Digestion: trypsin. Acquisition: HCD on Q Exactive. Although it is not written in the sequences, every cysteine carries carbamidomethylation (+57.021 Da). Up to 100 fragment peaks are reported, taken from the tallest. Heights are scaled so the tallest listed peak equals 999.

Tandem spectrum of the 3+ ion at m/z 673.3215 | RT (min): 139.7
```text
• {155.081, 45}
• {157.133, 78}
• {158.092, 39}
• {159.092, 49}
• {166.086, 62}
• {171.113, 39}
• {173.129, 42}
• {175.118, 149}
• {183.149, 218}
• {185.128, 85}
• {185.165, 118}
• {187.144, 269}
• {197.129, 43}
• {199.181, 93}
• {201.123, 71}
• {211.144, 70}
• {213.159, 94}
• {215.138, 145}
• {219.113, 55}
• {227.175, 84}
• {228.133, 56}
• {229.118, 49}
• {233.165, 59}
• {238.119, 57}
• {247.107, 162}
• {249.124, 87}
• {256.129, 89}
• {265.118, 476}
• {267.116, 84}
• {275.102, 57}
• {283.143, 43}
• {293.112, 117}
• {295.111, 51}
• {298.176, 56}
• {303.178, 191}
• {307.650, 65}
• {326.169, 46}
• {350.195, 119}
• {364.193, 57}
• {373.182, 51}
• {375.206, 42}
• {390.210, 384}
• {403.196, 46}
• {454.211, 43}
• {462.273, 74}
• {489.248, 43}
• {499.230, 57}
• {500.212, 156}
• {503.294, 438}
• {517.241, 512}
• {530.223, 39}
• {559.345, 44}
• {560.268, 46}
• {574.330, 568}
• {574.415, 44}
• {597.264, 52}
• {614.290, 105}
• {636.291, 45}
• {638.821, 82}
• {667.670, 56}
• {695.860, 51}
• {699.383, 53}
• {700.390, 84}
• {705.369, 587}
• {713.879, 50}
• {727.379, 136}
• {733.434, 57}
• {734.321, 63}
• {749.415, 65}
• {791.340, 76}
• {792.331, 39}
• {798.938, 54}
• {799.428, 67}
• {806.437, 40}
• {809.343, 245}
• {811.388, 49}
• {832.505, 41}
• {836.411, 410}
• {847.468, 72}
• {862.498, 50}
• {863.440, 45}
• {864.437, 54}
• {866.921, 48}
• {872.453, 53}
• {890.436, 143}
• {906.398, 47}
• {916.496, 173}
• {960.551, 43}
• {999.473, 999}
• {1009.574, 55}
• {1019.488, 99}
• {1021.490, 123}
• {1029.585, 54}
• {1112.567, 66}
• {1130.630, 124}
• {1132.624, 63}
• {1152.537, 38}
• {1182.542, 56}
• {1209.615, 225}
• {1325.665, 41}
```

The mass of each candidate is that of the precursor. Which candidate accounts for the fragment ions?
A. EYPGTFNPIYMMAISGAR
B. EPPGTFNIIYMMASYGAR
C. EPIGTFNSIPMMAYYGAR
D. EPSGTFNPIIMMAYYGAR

Best fit: A

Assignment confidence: secure, 99%
Interpreted peaks:
155.081 int PG
157.133 int AI-CO
158.092 y(1)-NH3
173.129 int IS-CO
175.118 y(1)
183.149 int PI-CO
185.128 int AI
201.123 int IS
211.144 int PI
238.119 int PGT-H2O
249.124 int TF
256.129 int PGT
265.118 a(2)
267.116 int YM-CO
275.102 b(2)-H2O
293.112 b(2)
295.111 int YM
303.178 y(3)
373.182 y(4)-NH3
390.210 y(4)
403.196 int PGTF
503.294 y(5)
517.241 int PGTFN
530.223 b(5)-H2O
574.330 y(6)
614.290 int PGTFNP
636.291 int PIYMM
705.369 y(7)
791.340 b(7)-H2O
809.343 b(7)
836.411 y(8)
906.398 b(8)
999.473 y(9)
1019.488 b(9)
1112.567 y(10)
1182.542 b(10)
1209.615 y(11)